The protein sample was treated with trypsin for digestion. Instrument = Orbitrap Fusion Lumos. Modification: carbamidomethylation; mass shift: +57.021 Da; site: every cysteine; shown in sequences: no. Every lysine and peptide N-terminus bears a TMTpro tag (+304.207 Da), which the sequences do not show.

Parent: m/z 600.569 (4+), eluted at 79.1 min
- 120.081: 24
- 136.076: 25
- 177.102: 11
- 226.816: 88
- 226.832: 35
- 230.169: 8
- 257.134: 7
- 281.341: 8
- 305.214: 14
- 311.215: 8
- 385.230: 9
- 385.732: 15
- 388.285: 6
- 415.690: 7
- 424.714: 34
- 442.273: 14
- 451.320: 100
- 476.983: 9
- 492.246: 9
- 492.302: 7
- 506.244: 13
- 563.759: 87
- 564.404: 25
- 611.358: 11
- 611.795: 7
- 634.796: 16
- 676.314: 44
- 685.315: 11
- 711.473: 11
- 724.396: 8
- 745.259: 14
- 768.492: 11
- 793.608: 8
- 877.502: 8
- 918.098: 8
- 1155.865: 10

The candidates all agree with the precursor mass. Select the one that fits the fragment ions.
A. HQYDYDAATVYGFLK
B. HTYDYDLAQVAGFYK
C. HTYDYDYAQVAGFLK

A. Matching the b and y ions to the spectrum gives 10 for A, 2 for B and 5 for C.

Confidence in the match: firm, 99%
Annotation:
| m/z | ion |
|---|---|
| 120.081 | immonium F |
| 136.076 | immonium Y |
| 305.214 | cleaved tag |
| 424.714 | b(4)²⁺ |
| 442.273 | b(1) |
| 451.320 | y(1) |
| 506.244 | b(5)²⁺ |
| 563.759 | b(6)²⁺ |
| 564.404 | y(2) |
| 634.796 | b(8)²⁺ |
| 676.314 | b(9)-H2O²⁺ |
| 685.315 | b(9)²⁺ |
| 711.473 | y(3) |
| 768.492 | y(4) |